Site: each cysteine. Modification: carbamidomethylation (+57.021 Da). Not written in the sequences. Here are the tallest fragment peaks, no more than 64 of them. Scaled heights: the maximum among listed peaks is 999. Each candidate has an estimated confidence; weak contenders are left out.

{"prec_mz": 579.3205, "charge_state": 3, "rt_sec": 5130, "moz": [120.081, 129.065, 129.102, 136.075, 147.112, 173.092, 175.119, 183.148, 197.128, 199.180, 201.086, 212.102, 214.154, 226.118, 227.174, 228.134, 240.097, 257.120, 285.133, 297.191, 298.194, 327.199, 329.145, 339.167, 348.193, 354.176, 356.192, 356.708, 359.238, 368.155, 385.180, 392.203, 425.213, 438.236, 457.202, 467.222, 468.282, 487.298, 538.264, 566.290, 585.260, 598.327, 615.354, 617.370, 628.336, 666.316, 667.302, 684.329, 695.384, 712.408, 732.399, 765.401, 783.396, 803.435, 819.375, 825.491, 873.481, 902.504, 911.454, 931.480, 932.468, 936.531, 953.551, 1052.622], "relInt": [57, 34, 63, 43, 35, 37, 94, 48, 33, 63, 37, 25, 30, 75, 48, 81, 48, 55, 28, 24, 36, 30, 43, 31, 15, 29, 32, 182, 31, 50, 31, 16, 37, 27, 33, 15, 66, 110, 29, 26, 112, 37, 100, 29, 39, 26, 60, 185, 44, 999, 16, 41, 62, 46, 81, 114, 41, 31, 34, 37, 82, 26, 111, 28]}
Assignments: y1 +R = 175.119, y3 +AL = 359.238, y4 +Q = 487.298, y5 +Q = 615.354, y6 +P = 712.408, y6(2+) = 356.708, y7 +I = 825.491, y8 +Q = 953.551, y9 +V = 1052.622, b2 +AE = 201.086, b3 +Q = 329.145, b4 +Q = 457.202, b5 +Q = 585.260, b6 +V = 684.329, b7 +V = 783.396, b8 +Q = 911.454, y5-NH3 = 598.327, y6-NH3 = 695.384, y6-NH3(2+) = 348.193, y8-NH3 = 936.531, b6-H2O = 666.316, b6-NH3 = 667.302, a2 = 173.092, int. PQ = 226.118, int. QV = 228.134, int. QVV = 327.199, int. PQQ = 354.176, int. QQV = 356.192, int. QQQ = 385.180, int. PQQA = 425.213
First choice: AEQQQVVQIPQQALR
Conf.: very high, 99%
Runners-up: none in contention
Modifications: none
Precursor mass error: +1.1 ppm
Explained intensity: 67%
Backbone bonds with an ion: 12 of 14
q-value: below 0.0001
Source protein: Transcription factor Sp2 (Sp2, Q9D2H6)
Organism: Mus musculus
Order not fixed by the main ion series: A1-E2, A13-L14

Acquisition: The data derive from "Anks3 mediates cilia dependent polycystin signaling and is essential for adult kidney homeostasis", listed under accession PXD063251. The sample originates from Mus musculus. Recorded for this sample: strain: Pkd1 flox/flox; Pax8rtTA; TetOCre; material: primary kidney cell culture; extract: anti-Anks3 immunoprecipitate, 75 kDa gel band. The digestion used trypsin. Measurements were performed with Q Exactive Plus as the instrument.